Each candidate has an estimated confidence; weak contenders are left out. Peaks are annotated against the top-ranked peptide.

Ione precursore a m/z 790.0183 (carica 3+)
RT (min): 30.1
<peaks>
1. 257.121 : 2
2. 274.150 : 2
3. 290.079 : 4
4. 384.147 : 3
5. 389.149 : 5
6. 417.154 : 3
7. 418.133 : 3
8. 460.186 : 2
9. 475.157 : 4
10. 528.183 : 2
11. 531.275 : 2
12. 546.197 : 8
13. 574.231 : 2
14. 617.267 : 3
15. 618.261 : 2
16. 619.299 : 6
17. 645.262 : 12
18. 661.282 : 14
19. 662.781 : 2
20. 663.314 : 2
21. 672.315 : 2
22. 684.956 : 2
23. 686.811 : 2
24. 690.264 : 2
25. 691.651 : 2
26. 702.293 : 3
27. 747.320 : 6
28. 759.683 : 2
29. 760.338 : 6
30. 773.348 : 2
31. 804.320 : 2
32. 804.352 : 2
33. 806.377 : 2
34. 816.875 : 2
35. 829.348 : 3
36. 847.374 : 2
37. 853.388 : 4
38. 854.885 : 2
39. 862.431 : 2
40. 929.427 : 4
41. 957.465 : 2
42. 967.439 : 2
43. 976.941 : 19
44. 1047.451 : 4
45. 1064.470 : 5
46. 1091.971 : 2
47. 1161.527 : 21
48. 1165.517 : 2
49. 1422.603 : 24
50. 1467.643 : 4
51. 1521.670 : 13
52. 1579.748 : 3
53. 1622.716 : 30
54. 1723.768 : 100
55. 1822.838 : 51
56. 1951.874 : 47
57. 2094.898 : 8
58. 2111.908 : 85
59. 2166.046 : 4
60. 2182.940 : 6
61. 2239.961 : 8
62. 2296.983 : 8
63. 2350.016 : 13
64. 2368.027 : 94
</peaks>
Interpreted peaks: 619.299 -> y6; 1064.470 -> y10; 1161.527 -> y11; 661.282 -> y12 2+; 1422.603 -> y13; 1521.670 -> y14; 1622.716 -> y15; 1723.768 -> y16; 1822.838 -> y17; 1951.874 -> y18; 2111.908 -> y19; 2182.940 -> y20; 1091.971 -> y20 2+; 2239.961 -> y21; 747.320 -> y21 3+; 2296.983 -> y22; 257.121 -> b4; 417.154 -> b5; 546.197 -> b6; 645.262 -> b7; 1047.451 -> y10-NH3; 853.388 -> y16-H2O 2+; 967.439 -> y18-H2O 2+; 2094.898 -> y19-NH3; 528.183 -> b6-H2O; 829.348 -> b9-H2O; 617.267 -> a7; 2368.027 -> precursor; 290.079 -> C[+57.0215]E internal; 389.149 -> C[+57.0215]EV internal; 460.186 -> AC[+57.0215]EV internal
Match: AGGAC[+57.0215]EVTTVTC[+57.0215]PSDKDAC[+57.0215]AAAR (confidence 99%)
Elemental formula: C92H154N30O37S3 | Calculated monoisotopic mass: 2367.0253 Da | Precursor error: +3.3 ppm | Share of listed intensity explained: 84% | Residues whose order the peaks leave open: S14-D17, A18-R23

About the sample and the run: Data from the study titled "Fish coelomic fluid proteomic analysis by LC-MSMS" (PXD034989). Peptides were generated by digestion with trypsin. Measurements were performed with timsTOF Pro as the instrument.